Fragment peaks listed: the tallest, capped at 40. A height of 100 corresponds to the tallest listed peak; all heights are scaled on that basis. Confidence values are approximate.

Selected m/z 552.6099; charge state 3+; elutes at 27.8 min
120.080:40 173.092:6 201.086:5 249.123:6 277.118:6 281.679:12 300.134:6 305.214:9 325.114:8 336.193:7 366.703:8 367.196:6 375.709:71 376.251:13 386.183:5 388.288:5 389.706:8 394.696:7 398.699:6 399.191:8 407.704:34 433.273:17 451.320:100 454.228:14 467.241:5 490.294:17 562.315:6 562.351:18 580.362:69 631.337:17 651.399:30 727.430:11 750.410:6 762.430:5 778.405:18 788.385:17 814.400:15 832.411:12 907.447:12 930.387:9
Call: [TMTpro]-QES[Phospho]FEAEK[TMTpro]
Est. probability: 99%
Chemical formula: C57[13C]14H113N12[15N]4O26P
Calculated monoisotopic mass: 1654.8101 Da
Share of listed intensity explained: 56%
Bonds covered: 5 of 7
Organism: Homo sapiens
Observed mass: 1654.808 Da
Fragment annotation:
- immonium F, 120.080
- int EA-CO, 173.092
- int EA, 201.086
- int FE-CO, 249.123
- int FE, 277.118
- y(2)-H2O^2, 281.679
- intact tag, 305.214
- b(1), 433.273
- y(1), 451.320
- b(2), 562.315
- y(2)-H2O, 562.351
- y(2), 580.362
- b(3)-H3PO4, 631.337
- y(3), 651.399
- y(4)-H2O, 762.430
- b(4)-H3PO4, 778.405
- b(5)-H3PO4, 907.447

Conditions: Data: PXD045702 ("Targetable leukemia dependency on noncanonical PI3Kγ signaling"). The sample is from Homo sapiens. Urea lysis, reduction/alkylation, LysC/trypsin digestion, TMTpro-18plex labelling, Fe-NTA phosphopeptide enrichment (mini-phos), StageTip desalting; nanoLC on Accucore C18 column, Orbitrap Fusion Lumos with FAIMSpro, high-resolution MS2. Sample conditions: extract: phosphopeptide enrichment (Fe-NTA). Digest: trypsin. Measured on Orbitrap Fusion Lumos (HCD).